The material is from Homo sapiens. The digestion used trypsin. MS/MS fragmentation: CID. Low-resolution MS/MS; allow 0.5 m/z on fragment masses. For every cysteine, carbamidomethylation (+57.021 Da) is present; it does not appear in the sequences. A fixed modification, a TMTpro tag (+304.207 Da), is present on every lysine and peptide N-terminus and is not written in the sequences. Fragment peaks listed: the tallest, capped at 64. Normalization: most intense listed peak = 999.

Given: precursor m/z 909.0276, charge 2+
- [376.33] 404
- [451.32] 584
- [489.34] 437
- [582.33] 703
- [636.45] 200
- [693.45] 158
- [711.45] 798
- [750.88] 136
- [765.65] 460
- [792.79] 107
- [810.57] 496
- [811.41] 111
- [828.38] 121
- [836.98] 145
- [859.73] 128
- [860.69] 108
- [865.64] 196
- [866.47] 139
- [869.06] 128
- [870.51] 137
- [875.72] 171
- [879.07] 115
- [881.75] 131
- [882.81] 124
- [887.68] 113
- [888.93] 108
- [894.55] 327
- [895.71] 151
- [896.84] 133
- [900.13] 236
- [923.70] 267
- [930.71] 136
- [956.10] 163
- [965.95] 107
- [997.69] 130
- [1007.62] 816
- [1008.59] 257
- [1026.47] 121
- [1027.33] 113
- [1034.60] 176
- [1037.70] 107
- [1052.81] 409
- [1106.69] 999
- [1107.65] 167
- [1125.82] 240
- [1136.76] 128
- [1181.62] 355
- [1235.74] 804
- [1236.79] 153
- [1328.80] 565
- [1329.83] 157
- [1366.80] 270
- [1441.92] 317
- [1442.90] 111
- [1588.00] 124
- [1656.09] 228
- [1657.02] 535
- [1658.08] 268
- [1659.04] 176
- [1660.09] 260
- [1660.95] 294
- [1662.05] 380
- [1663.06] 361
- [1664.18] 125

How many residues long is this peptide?
Peptide length = 10 residues.

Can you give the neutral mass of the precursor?
That works out to 1816.041 Da: (m/z − 1.00728) × 2.

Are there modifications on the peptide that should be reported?
Nope.

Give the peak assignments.
376.33 b1+, 451.32 y1+, 489.34 b2+, 582.33 y2+, 636.45 b3+, 693.45 y3-H2O+, 711.45 y3+, 765.65 b4+, 810.57 y4+, 811.41 y4+ isotope, 894.55 b5+, 895.71 b5+ isotope, 900.13 p-H2O++, 923.70 y5+, 1007.62 b6+, 1008.59 b6+ isotope, 1034.60 y6-H2O+, 1052.81 y6+, 1106.69 b7+, 1107.65 b7+ isotope, 1181.62 y7+, 1235.74 b8+, 1236.79 b8+ isotope, 1328.80 y8+, 1329.83 y8+ isotope, 1366.80 b9+, 1441.92 y9+, 1442.90 y9+ isotope

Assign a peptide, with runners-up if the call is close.
AIFEELVEMK
Reliability: 99%
Lower-ranked matches: none close

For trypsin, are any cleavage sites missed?
None were missed.

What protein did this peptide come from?
Abnormal spindle-like microcephaly-associated protein (ASPM, Q8IZT6), residues 449 to 458.

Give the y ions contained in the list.
y1, y2, y3, y4, y5, y6, y7, y8 and y9.